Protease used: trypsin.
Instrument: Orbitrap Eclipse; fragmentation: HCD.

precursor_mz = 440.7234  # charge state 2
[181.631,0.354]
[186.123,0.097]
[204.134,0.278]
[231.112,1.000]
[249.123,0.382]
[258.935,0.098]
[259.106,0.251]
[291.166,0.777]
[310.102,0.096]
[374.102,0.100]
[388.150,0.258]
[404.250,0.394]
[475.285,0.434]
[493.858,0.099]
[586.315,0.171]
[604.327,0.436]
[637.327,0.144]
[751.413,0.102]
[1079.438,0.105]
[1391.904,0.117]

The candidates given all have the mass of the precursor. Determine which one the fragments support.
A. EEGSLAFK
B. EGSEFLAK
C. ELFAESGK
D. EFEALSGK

The answer is EFEALSGK, option D. Per candidate, the matched b and y ions number 1 for A, 1 for B, 3 for C and 5 for D.

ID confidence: almost certain, 99%
Explained peaks: 186.12 -> y(2)-H2O, 204.13 -> y(2), 249.12 -> a(2), 259.11 -> b(2)-H2O, 291.17 -> y(3), 388.15 -> b(3)-H2O, 404.25 -> y(4), 475.29 -> y(5), 586.32 -> y(6)-H2O, 604.33 -> y(6)